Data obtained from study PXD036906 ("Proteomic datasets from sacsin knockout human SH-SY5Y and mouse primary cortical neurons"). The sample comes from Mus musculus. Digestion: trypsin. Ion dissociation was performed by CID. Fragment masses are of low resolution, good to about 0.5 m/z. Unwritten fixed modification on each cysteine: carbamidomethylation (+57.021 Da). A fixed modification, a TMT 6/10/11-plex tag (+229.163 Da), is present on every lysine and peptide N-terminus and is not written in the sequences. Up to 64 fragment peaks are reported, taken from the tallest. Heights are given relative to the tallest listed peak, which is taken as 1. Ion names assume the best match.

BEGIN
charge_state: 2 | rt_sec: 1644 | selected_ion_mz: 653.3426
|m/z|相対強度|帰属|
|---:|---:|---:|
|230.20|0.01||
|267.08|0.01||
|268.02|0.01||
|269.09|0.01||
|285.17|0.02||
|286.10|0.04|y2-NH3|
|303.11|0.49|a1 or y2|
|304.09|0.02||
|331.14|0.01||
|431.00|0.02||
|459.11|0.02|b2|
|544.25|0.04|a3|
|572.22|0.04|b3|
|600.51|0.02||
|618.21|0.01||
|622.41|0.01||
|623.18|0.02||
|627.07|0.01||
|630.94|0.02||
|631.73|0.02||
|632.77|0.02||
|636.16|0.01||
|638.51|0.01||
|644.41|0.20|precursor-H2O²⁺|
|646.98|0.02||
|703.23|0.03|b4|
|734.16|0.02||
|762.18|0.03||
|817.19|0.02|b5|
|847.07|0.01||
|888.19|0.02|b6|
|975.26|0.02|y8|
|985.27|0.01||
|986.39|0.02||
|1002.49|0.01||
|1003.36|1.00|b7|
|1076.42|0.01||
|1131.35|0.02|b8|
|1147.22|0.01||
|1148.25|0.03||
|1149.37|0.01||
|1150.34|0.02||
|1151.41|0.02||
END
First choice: TQIMNADQR (99%)
Precursor mass error: -0.3 ppm | Explained intensity: 80% | Cleavages seen: 8 of 8 | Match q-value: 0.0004 | Protein match: Unconventional myosin-Vb (Myo5b, P21271) | Position in protein: 1262-1270 | Taxon: Mus musculus | Measured neutral mass: 1304.671 Da | Stretches of unproven order: none